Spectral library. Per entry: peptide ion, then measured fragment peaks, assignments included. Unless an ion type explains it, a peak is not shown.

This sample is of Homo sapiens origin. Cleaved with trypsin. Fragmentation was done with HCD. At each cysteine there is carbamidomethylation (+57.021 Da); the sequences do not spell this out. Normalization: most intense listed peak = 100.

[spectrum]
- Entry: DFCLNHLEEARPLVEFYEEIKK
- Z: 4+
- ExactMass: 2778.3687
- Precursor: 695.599
m/z | intensidad | asignación
--- | --- | ---
985.98 | 14 | b16++
956.51 | 24 | y7
940.49 | 9 | y15++
938.50 | 8 | y7-H2O
912.44 | 27 | b15++
847.92 | 10 | b14++
839.76 | 42 | y20+++
809.43 | 19 | y6
798.38 | 9 | b13++
786.42 | 12 | y19+++
749.06 | 13 | y18+++ 13C
748.72 | 8 | y18+++
646.38 | 17 | y5
517.33 | 9 | y4
423.13 | 10 | b3
275.21 | 12 | y2
263.10 | 14 | b2
235.11 | 100 | a2
147.11 | 12 | y1
136.08 | 32 | imm(Y)
133.04 | 19 | imm(C(cam))
130.09 | 8 | y1-NH3
129.10 | 35 | y1-H2O
120.08 | 57 | imm(F)
110.07 | 11 | imm(H)
102.05 | 16 | imm(E)
Est. probability: 99%

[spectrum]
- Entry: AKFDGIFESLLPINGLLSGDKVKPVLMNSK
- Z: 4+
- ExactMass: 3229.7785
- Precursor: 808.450
m/z | intensidad | asignación
--- | --- | ---
1515.84 | 4 | y14
1402.75 | 6 | y13
1222.66 | 21 | b11 13C
1221.65 | 20 | b11
1108.56 | 33 | b10
1091.55 | 9 | b10-NH3
1090.56 | 9 | b10-H2O
1062.12 | 9 | y20++
1005.57 | 100 | y19++
997.06 | 15 | y19-NH3++
995.48 | 19 | b9
977.47 | 12 | b9-H2O
957.04 | 9 | y18++
916.52 | 6 | y8
908.45 | 6 | b8
900.51 | 36 | y17++
843.49 | 11 | y16++
788.43 | 19 | y7
779.41 | 5 | b7
758.43 | 13 | y14++
708.41 | 4 | y20+++
701.88 | 6 | y13++
670.72 | 33 | y19+++
632.34 | 10 | b6
498.24 | 5 | b9++
489.24 | 5 | b9-H2O++
479.23 | 5 | y4
382.21 | 4 | int PING
348.19 | 6 | y3
325.19 | 6 | int PIN
285.15 | 5 | int ING
277.12 | 6 | int FE
211.14 | 10 | int LP
201.12 | 2 | int SL
200.14 | 5 | b2
183.15 | 19 | int LP-CO
129.10 | 17 | y1-H2O
120.08 | 21 | imm(F)
Est. probability: 99%

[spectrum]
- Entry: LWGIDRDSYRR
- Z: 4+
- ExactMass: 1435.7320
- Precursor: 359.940
m/z | intensidad | asignación
--- | --- | ---
569.29 | 19 | y9++
560.78 | 32 | y9-NH3++
560.28 | 14 | y9-H2O++
532.27 | 7 | y8-NH3++
477.26 | 4 | y3-NH3
475.72 | 29 | y7-NH3++
441.89 | 66 | y10+++
426.72 | 4 | y6++
418.21 | 7 | y6-NH3++
379.86 | 100 | y9+++
348.67 | 5 | y5++
314.19 | 4 | y2-NH3
291.16 | 81 | y4++
284.82 | 13 | y6+++
282.65 | 4 | y4-NH3++
272.17 | 15 | a2
247.64 | 3 | y3++
175.12 | 36 | y1
159.09 | 83 | imm(W)
157.11 | 4 | y1-H2O
136.07 | 6 | imm(Y)
112.09 | 9 | imm(R-NH3)
Est. probability: 99%